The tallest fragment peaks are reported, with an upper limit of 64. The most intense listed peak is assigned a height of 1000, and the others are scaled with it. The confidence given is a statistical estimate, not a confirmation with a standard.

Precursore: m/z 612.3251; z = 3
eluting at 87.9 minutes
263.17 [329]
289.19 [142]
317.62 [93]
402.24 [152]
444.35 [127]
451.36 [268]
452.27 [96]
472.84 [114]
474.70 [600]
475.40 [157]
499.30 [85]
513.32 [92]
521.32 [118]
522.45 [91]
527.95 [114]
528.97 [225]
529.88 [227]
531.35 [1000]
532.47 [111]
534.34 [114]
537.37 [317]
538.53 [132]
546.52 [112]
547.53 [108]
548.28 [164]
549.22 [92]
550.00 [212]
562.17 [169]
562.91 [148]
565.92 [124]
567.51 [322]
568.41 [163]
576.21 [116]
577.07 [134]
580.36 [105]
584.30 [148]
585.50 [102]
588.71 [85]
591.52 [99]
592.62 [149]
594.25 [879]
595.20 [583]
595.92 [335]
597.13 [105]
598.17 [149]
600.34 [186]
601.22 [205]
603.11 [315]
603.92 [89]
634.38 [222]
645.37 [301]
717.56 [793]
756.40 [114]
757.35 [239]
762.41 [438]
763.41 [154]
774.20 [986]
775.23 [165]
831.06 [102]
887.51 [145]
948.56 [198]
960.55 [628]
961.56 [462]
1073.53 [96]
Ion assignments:
- 289.19: y2
- 402.24: y3
- 444.35: y7++
- 513.32: y4-H2O
- 521.32: b2
- 531.35: y4
- 532.47: y4 M+1
- 537.37: y8++
- 595.92: b7++
- 601.22: y9++
- 634.38: b3
- 645.37: y5
- 717.56: b9++
- 757.35: y6-NH3
- 762.41: b4
- 763.41: b4 M+1
- 774.20: b10++
- 831.06: b11++
- 887.51: y7
- 948.56: b5
- 1073.53: y8
Hits:
1. [TMTpro]-N[Deamidated]TIQWLENELNR | confident, 98%
Elemental formula: C74[13C]7H128N20[15N]2O26
Monoisotopic mass: 1833.9546 Da
Precursor mass error: -0.6 ppm
Explained intensity: 41%
Protein: Kinesin-1 heavy chain (KIF5B, P33176)
Precursor neutral mass: 1833.953 Da

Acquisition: Sample origin: Homo sapiens. Experimental condition: material: retina (macular punch inferior to fovea); mixed in multiplex: post-mortem interval 12 h and 18 h, 7 donors; fraction: high pH fraction 24% acetonitrile. Digestion protease: trypsin. MS/MS on Orbitrap Eclipse, fragmentation by CID. MS2 resolution: low (0.5 m/z tolerance).